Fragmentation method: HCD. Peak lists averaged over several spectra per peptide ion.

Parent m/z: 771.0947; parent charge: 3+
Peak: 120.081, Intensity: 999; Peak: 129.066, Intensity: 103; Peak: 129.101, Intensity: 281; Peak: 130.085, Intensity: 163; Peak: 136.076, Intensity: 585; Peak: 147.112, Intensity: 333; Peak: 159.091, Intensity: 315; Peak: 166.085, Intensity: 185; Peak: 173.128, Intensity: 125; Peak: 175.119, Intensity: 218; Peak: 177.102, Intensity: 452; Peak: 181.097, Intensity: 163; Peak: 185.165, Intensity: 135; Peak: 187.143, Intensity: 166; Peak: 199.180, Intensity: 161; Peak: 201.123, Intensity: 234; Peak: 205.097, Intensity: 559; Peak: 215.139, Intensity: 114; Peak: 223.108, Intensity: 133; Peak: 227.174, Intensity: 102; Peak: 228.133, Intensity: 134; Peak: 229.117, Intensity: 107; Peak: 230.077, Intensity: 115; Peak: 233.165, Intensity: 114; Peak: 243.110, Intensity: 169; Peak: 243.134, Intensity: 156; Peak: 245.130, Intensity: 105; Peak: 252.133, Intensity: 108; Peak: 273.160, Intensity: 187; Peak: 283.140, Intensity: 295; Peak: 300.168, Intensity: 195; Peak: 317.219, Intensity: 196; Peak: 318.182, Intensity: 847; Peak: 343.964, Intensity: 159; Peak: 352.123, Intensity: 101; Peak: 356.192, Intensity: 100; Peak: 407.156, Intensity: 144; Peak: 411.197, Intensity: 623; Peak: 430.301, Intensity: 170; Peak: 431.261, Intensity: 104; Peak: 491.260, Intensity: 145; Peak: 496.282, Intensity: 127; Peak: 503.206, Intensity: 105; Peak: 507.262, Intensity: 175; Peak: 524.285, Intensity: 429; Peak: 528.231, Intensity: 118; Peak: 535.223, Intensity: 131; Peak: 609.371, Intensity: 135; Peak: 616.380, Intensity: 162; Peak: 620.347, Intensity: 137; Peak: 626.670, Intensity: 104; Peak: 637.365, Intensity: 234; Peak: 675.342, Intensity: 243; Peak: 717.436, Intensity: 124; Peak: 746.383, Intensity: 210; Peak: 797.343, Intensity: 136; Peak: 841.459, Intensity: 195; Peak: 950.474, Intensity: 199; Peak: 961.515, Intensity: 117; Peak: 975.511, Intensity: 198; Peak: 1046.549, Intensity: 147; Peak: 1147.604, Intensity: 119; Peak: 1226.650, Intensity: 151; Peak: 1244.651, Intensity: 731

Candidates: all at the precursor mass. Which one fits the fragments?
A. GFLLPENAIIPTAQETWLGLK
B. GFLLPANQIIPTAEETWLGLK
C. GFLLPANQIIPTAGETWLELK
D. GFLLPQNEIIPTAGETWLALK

Answer: B, GFLLPANQIIPTAEETWLGLK. Matched b and y ion counts: 8 for A, 13 for B, 9 for C and 4 for D.

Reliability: almost certain
Fragment matches: imm(F) 120.081, y1-H2O 129.101, y1-NH3 130.085, y1 147.112, imm(W) 159.091, a2 177.102, int LL-CO 199.180, b2 205.097, int LL 227.174, int NQ 243.110, int PAN 283.140, b3-H2O 300.168, y3 317.219, b3 318.182, int NQI 356.192, int PANQ 411.197, y4 430.301, b4 431.261, int PANQI 524.285, int PTAEE 528.231, y5 616.380, int PANQII 637.365, y6 717.436, b8 841.459, y8 975.511, y9 1046.549, y10 1147.604, y11-H2O 1226.650, y11 1244.651